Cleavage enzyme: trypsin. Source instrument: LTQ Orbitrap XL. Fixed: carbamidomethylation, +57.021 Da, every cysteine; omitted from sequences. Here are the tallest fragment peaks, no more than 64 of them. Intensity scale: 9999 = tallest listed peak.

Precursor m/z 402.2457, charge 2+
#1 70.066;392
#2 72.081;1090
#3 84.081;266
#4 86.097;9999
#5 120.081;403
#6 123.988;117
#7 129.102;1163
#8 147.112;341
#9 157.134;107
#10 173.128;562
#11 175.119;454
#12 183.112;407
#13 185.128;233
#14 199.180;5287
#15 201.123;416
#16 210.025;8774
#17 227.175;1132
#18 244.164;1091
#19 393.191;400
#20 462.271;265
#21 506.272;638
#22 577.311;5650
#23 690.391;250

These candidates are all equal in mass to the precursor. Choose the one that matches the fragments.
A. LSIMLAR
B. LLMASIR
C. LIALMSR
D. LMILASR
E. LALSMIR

C. Counting the matched b and y ions gives 3 for A, 4 for B, 6 for C, 2 for D and 4 for E.

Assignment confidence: confident
Annotation: 86.097 imm(L/I) | 157.134 int. IA-CO | 175.119 y1 | 185.128 int. IA | 199.180 a2 | 227.175 b2 | 393.191 y3 | 506.272 y4 | 577.311 y5 | 690.391 y6